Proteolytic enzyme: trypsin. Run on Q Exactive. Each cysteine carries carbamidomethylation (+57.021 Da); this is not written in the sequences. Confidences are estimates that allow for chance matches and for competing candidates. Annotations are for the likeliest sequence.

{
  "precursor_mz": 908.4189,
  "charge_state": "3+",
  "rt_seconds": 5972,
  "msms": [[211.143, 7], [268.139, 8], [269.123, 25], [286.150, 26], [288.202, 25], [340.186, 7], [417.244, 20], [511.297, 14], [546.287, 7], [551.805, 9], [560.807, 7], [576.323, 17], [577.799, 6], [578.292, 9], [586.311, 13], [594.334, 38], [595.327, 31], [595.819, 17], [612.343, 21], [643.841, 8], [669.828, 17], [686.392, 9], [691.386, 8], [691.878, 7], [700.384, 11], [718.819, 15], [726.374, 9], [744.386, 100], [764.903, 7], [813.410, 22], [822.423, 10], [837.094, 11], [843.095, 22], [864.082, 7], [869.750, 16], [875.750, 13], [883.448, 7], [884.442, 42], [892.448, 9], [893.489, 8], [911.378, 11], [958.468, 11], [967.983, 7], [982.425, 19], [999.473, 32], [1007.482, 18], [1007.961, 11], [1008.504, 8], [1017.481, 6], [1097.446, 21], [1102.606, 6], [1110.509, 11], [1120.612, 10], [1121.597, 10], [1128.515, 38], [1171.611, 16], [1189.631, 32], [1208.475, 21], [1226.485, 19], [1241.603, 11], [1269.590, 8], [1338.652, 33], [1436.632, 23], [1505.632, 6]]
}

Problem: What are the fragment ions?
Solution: 288.202 y2 +LR, 417.244 y3 +E, 546.287 y4 +E, 744.386 y6 +PT, 911.378 y7 +S[Phospho], 982.425 y8 +A, 1097.446 y9 +D, 1226.485 y10 +E, 1436.632 y12 +PI, 718.819 y12^2, 286.150 b2 +ER, 511.297 b4 +PK, 612.343 b5 +T, 893.489 b8 +PPS, 1120.612 b10 +NL, 560.807 b10^2, 726.374 y6-H2O, 813.410 y7-H3PO4, 884.442 y8-H3PO4, 999.473 y9-H3PO4, 1128.515 y10-H3PO4, 1208.475 y10-H2O, 1241.603 y11-H3PO4, 1338.652 y12-H3PO4, 669.828 y12-H3PO4^2, 1505.632 y13-H3PO4, 268.139 b2-H2O, 269.123 b2-NH3, 594.334 b5-H2O, 691.386 b6-H2O, 1102.606 b10-H2O, 551.805 b10-H2O^2, 1189.631 b11-H3PO4, 1269.590 b11-H2O, 643.841 b12-H3PO4^2, 700.384 b13-H3PO4^2, 764.903 b14-H3PO4^2, 822.423 b15-H3PO4^2, 875.750 p-H3PO4^3, 211.143 internal-PI, 340.186 internal-PIE

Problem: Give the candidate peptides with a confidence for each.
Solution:
#1 ERPKTPPSNLS[Phospho]PIEDAS[Phospho]PTEELR, near certain, 98%

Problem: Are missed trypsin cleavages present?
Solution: Yes: after K4 (1 in all).